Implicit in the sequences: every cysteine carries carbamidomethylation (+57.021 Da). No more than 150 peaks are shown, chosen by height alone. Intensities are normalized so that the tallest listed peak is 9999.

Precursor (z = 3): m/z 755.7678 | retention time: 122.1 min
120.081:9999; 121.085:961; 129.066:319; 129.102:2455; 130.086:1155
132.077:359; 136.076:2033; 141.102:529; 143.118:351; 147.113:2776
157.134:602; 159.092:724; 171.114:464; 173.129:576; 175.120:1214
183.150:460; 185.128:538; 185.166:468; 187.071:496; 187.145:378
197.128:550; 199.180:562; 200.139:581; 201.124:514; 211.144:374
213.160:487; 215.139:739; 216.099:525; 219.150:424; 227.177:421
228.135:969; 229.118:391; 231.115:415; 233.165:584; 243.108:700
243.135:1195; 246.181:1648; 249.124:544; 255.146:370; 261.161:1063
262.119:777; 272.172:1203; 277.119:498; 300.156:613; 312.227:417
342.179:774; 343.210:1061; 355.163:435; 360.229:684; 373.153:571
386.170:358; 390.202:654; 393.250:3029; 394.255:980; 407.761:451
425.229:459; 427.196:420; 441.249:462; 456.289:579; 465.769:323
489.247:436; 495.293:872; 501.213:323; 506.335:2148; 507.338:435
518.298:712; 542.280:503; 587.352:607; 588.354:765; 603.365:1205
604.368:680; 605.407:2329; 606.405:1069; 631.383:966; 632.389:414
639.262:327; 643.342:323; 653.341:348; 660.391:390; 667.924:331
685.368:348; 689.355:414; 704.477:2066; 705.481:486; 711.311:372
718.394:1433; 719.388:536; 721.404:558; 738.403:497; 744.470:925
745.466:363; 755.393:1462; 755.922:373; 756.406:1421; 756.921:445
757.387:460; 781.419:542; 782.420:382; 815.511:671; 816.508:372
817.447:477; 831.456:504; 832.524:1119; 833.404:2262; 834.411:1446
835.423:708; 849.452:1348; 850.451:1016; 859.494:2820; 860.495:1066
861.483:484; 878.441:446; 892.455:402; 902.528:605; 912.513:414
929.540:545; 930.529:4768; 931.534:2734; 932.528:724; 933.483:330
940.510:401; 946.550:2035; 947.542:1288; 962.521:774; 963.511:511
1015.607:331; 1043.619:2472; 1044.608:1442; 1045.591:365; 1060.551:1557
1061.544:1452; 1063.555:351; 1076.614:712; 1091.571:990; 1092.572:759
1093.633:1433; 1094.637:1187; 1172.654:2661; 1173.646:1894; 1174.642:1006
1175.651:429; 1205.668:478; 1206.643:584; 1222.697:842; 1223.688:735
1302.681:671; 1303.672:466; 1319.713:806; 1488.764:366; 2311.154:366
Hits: {"KLFELLDALEFNQVVIFVK": "confident"}
PTMs: none; Molecular formula: C110H173N23O28; Calculated mass: 2264.2820 Da; Precursor error: -0.2 ppm; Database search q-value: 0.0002; Measured neutral mass: 2264.282 Da
Annotated peaks:
F immonium	120.081
F immonium isotope	121.085
y1-H2O	129.102
y1-NH3	130.086
y1	147.113
internal AL-CO	157.134
internal AL	185.128
internal VI-CO	185.166
internal DA	187.071
y3++	197.128
internal LL-CO	199.180
internal QV-CO	200.139
internal LD-CO	201.124
internal VI	213.160
internal EL-CO	215.139
internal LL	227.177
internal QV	228.135
internal LD	229.118
internal LF-CO	233.165
internal NQ	243.108
internal EL	243.135
y2	246.181
internal FE-CO	249.124
internal LF	261.161
internal FN	262.119
internal FE	277.119
internal LDA	300.156
internal VVI	312.227
internal NQV	342.179
internal VIF	360.229
internal LFE	390.202
y3	393.250
y3 isotope	394.255
internal NQVV	441.249
b8++	465.769
internal FNQV	489.247
y4	506.335
y4 isotope	507.338
b4	518.298
y5	605.407
y5 isotope	606.405
b5	631.383
b5 isotope	632.389
y6	704.477
y6 isotope	705.481
b6	744.470
b6 isotope	745.466
b13++	781.419
y7-NH3	815.511
y7-NH3 isotope	816.508
y7	832.524
b7	859.494
b7 isotope	860.495
b8-H2O	912.513
y8-NH3	929.540
b8	930.529
b8 isotope	931.534
b9	1043.619
y9-NH3	1076.614
y9	1093.633
y9 isotope	1094.637
b10	1172.654
y10-NH3	1205.668
y10	1222.697
b11-NH3	1302.681
b11	1319.713

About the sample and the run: Peptides were generated by digestion with trypsin. For these measurements the instrument was Q Exactive HF.